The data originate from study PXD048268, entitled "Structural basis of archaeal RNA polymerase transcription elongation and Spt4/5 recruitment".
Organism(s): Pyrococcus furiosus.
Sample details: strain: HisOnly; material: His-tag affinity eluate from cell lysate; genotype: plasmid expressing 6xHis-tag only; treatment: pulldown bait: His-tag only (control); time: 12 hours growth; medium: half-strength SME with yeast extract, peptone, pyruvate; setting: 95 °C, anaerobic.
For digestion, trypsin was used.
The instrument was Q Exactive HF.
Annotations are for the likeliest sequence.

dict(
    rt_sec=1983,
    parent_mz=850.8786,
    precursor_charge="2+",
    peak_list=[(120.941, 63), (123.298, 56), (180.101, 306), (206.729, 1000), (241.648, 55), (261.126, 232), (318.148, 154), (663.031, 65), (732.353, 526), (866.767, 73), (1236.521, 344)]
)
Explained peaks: y6 at 732.353 | y10 at 1236.521 | b2 at 261.126 | b3 at 318.148
Candidate sequences:
1. LM(ox)GFPEYDPTTEER | 90%
Monoisotopic mass: 1699.7400 Da
Share of listed intensity explained: 44%
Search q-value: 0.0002
Observed mass: 1699.743 Da